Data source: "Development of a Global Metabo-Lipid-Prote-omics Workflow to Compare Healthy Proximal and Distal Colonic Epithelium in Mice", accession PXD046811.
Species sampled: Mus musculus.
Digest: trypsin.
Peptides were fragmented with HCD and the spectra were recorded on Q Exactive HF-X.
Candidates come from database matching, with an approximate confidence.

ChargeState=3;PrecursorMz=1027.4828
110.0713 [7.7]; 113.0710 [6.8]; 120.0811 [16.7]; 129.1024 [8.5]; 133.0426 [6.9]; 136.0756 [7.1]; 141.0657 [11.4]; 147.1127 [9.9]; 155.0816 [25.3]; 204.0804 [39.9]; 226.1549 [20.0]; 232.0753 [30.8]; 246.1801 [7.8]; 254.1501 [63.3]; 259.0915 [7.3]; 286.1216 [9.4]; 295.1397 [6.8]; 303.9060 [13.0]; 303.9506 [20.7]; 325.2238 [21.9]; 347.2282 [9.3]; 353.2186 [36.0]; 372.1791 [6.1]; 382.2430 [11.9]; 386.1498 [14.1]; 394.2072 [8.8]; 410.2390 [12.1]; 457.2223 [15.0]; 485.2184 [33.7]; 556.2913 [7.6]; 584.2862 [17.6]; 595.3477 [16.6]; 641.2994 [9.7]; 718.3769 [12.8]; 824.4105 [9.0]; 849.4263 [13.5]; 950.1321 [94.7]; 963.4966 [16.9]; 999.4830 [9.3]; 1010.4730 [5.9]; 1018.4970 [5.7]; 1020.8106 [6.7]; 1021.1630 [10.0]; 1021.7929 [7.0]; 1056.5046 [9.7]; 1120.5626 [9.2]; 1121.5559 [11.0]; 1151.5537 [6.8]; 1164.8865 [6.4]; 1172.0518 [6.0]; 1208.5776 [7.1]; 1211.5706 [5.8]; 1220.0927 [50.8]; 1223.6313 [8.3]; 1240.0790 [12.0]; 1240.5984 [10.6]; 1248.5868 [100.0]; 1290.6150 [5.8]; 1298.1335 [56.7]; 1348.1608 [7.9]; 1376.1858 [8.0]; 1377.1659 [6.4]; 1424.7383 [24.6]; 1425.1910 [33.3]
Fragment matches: 120.0811 is F immonium, 129.1024 is y1-H2O, 133.0426 is a1, 147.1127 is y1, 155.0816 is internal PG, 204.0804 is a2, 232.0753 is b2, 246.1801 is y2, 254.1501 is internal PGV, 347.2282 is y3, 353.2186 is internal PGVV, 386.1498 is b4, 410.2390 is internal PGVVG, 457.2223 is a5, 485.2184 is b5, 556.2913 is a6, 584.2862 is b6, 595.3477 is y5, 641.2994 is b7, 718.3769 is y12²⁺, 824.4105 is y7, 849.4263 is y14²⁺, 950.1321 is y26³⁺, 963.4966 is y16²⁺, 1021.1630 is prec-H2O³⁺, 1056.5046 is y18²⁺, 1211.5706 is y21-NH3²⁺, 1220.0927 is y21²⁺, 1240.0790 is y22-NH3²⁺, 1248.5868 is y22²⁺, 1298.1335 is y23²⁺, 1376.1858 is y25²⁺
Putative peptide: C(cam)APGVVGPTEADIDFDIIRNDNDTFTVK as its M+1 isotope
Estimated confidence: 90%
PTMs: carbamidomethylation on C1
Intensity explained: 70%
Species: Mus musculus
Precursor neutral mass: 3079.427 Da (M+1 peak)